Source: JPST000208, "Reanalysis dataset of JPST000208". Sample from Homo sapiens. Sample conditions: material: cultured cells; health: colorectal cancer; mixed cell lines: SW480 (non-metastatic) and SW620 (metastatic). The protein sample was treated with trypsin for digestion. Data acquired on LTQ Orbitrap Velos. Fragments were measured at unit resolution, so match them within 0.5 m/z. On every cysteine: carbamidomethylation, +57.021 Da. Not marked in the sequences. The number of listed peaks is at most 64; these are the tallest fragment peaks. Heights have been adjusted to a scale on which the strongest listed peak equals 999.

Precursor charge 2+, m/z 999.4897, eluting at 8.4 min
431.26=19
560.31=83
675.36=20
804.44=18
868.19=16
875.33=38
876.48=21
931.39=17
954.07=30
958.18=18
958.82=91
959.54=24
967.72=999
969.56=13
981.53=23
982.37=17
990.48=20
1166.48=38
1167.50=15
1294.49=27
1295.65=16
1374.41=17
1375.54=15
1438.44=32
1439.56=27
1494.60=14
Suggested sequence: M(+15.99)VQEAEKYKAEDEKQR
Chance of being right: 99%
Mods: oxidation on M1; Calculated mass: 1996.9524 Da; Mass error: +6.2 ppm; Bond coverage: 5 of 15; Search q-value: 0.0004; Species: Homo sapiens; Order not fixed by the main ion series: M1-E6, K7-K9, A10-E11, K14-R16
What each peak is:
431.26=19 = y3
560.31=83 = y4
675.36=20 = y5
804.44=18 = ?
868.19=16 = ?
875.33=38 = y7
876.48=21 = ?
931.39=17 = ?
954.07=30 = ?
958.18=18 = ?
958.82=91 = ?
959.54=24 = ?
967.72=999 = ?
969.56=13 = ?
981.53=23 = ?
982.37=17 = ?
990.48=20 = ?
1166.48=38 = ?
1167.50=15 = ?
1294.49=27 = y10
1295.65=16 = y10 13C
1374.41=17 = ?
1375.54=15 = ?
1438.44=32 = b12
1439.56=27 = b12 13C
1494.60=14 = ?